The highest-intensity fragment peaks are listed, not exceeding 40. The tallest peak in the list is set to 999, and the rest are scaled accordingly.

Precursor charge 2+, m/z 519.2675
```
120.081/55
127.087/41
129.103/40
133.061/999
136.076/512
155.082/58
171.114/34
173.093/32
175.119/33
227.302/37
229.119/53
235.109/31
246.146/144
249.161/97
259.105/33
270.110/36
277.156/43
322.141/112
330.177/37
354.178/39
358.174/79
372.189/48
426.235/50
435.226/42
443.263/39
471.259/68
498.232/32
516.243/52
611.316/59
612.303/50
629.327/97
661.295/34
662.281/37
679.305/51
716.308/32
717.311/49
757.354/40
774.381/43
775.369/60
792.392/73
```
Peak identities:
133.061  y1 +N
246.146  y2 +I
171.114  b2 +IG
372.189  b4 +SN
471.259  b5 +V
629.327  b7 +SA
792.392  b8 +Y
229.119  y2-NH3
354.178  b4-H2O
611.316  b7-H2O
612.303  b7-NH3
774.381  b8-H2O
775.369  b8-NH3
443.263  a5
235.109  internal AY
249.161  internal YI-CO
259.105  internal GSN
277.156  internal YI
322.141  internal SAY
358.174  internal GSNV
435.226  internal SAYI
136.076  immonium Y
Suggested sequence: IGSNVSAYIN
Reliability: 99%
Monoisotopic mass: 1036.5189 Da; Share of listed intensity explained: 79%; Protein match: Phragmoplastin DRP1C (DRP1C, Q8LF21)

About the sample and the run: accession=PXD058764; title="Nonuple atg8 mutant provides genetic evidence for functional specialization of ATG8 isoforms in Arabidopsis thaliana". The sample was sourced from Arabidopsis thaliana. Seedlings in ½ MS or nitrogen-free ½ MS overnight, 50 µM biotin 1 h; streptavidin pull-down, on-bead trypsin digestion; nanoLC C18 120 min gradient, Orbitrap Exploris 480 DDA with FAIMS (CV −45/−60/−75 V). Recorded for this sample: strain: Col-0; material: seedlings, 7-day-old; extract: streptavidin pull-down of biotinylated proteins, on-bead trypsin digest. Enzyme: trypsin. Acquisition details: instrument Orbitrap Exploris 480, fragmentation HCD.